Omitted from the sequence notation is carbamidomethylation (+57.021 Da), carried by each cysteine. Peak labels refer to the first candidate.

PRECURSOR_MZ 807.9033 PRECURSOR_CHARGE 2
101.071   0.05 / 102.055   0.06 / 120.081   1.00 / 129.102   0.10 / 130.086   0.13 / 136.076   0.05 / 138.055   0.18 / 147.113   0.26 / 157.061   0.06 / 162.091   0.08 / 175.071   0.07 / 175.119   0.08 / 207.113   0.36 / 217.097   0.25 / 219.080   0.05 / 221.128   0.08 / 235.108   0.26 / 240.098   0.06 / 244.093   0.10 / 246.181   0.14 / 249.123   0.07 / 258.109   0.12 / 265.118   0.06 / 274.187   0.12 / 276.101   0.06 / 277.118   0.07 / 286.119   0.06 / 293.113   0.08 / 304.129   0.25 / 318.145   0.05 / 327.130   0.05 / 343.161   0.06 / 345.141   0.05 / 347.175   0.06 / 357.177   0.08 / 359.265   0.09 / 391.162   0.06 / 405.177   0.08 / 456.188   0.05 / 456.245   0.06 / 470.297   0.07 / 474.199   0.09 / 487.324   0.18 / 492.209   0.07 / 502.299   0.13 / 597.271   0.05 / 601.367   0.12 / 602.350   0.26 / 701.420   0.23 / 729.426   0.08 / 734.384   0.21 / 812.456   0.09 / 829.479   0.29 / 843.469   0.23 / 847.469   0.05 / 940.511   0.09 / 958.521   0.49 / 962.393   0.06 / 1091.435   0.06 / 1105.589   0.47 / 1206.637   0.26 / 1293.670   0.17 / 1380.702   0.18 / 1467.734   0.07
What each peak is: 147.113 y1 +K; 246.181 y2 +V; 359.265 y3 +L; 487.324 y4 +Q; 602.350 y5 +N(deam); 701.420 y6 +V; 829.479 y7 +Q; 958.521 y8 +E; 1105.589 y9 +F; 1206.637 y10 +T; 1293.670 y11 +S; 1380.702 y12 +S; 1467.734 y13 +S; 235.108 b2 +FS; 129.102 y1-H2O; 130.086 y1-NH3; 470.297 y4-NH3; 812.456 y7-NH3; 940.511 y8-H2O; 217.097 b2-H2O; 304.129 b3-H2O; 391.162 b4-H2O; 492.209 b5-H2O; 207.113 a2; 157.061 internal-SS-H2O; 175.071 internal-SS; 221.128 internal-TF-CO; 240.098 internal-EQ-H2O; 244.093 internal-N(deam)Q; 249.123 internal-TF; 258.109 internal-EQ; 277.118 internal-FE; 343.161 internal-QVN(deam); 357.177 internal-EQV; 405.177 internal-FEQ; 456.245 internal-VN(deam)QL; 101.071 immonium Q; 102.055 immonium E; 120.081 immonium F
Proposed peptide: FSSSTFEQVN(deam)QLVK, firm, 99%
Modified residues: deamidation on N10 | Elemental formula: C72H111N17O25 | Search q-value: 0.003 | Source protein: Vitamin D-binding protein (Gc, P21614) | Residues: 52-65 | Species: Mus musculus | Order not shown by the fragments: none

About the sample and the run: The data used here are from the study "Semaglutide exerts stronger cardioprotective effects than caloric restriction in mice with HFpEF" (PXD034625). The origin of the sample is Mus musculus. Sample details: material: blood plasma. For digestion, trypsin was used. Fragmentation type: HCD.